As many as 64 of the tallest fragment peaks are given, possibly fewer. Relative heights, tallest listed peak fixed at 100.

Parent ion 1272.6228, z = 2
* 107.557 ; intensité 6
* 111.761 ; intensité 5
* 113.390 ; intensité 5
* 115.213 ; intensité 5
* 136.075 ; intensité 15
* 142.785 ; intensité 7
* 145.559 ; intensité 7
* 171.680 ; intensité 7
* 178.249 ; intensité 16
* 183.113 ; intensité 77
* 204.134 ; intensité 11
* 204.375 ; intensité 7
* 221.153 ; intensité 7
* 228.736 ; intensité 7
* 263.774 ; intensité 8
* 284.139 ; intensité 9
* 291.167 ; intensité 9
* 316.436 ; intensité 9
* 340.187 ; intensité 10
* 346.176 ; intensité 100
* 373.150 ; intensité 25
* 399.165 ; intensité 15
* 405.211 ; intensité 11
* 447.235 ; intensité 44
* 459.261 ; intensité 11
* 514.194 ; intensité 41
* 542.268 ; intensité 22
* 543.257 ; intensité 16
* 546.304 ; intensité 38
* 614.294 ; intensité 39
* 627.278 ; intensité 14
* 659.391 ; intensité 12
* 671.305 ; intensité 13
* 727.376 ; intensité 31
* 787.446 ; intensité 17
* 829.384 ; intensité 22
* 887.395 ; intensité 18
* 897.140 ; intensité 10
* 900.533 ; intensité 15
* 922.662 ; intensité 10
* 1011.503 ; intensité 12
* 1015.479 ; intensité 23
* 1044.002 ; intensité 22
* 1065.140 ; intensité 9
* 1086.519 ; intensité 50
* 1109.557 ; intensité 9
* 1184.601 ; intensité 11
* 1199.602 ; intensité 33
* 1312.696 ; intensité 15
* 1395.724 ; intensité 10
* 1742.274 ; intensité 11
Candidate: (+26)-VGYLPWDDIM(ox)LLASVSAEHNGSK [tentative, 60%]; (+26)-VGYLPW(ox)DDIMLLASVSAEHNGSK [doubtful, 20%]
Too few site-determining ions to place the modification firmly.
Assignments (best match):
m/z 346.176: b3
m/z 183.113: b2
m/z 1086.519: y11
m/z 514.194: internal PWDD
m/z 1199.602: y12
m/z 1015.479: y10
m/z 542.268: y5
m/z 829.384: y8
m/z 399.165: internal PWD
m/z 1312.696: y13
m/z 136.075: immonium Y
m/z 627.278: internal PWDDI
m/z 671.305: y6
m/z 459.261: b4
m/z 405.211: y4
m/z 1395.724: y14-CH4SO
m/z 284.139: internal PW
m/z 291.167: y3

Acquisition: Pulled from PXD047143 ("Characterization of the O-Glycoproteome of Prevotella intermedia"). Taxon: Prevotella intermedia ATCC 25611 = DSM 20706. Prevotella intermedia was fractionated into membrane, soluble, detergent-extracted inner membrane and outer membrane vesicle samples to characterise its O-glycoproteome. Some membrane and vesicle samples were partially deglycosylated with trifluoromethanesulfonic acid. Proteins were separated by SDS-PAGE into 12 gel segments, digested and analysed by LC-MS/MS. Sample details: strain: ATCC 25611. Proteins were cut into peptides with trypsin. Instrument used: Orbitrap Fusion Lumos.